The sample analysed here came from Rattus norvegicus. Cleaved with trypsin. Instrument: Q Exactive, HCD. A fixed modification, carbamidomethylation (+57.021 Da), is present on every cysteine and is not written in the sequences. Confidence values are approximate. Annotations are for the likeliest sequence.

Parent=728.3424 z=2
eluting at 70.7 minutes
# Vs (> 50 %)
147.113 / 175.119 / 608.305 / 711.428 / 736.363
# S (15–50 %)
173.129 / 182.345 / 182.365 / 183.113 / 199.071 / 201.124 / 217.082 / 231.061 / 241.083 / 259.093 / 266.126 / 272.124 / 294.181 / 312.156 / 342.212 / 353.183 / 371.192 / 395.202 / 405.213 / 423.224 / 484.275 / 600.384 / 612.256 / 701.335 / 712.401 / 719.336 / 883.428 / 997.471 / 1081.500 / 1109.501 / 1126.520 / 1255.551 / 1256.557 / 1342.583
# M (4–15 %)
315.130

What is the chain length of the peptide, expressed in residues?
The peptide has 12 residues.

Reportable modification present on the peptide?
No.

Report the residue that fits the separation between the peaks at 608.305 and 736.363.
The distance between the peaks is 128.058, which fits the residue mass of glutamine (Q), 128.059.

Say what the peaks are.
147.11  y(1) +K
294.18  y(2) +F
423.22  y(3) +E
608.31  y(5) +GQ
736.36  y(6) +Q
883.43  y(7) +F
997.47  y(8) +N
1126.52  y(9) +E
1255.55  y(10) +E
1342.58  y(11) +S
201.12  b(2) +LS
405.21  y(3)-H2O
1109.50  y(9)-NH3
183.11  b(2)-H2O
312.16  b(3)-H2O
173.13  a(2)
719.34  prec-H2O++
199.07  SE-H2O internal
217.08  SE internal
241.08  EE-H2O internal
259.09  EE internal
315.13  GQE internal
1256.56  y(10) 13C

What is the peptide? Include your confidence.
LSEENFQGQEFK - 99%

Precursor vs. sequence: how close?
Computed m/z 728.3412, giving +1.7 ppm error.

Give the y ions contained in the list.
y1, y2, y3, y5, y6, y7, y8, y9, y10 and y11.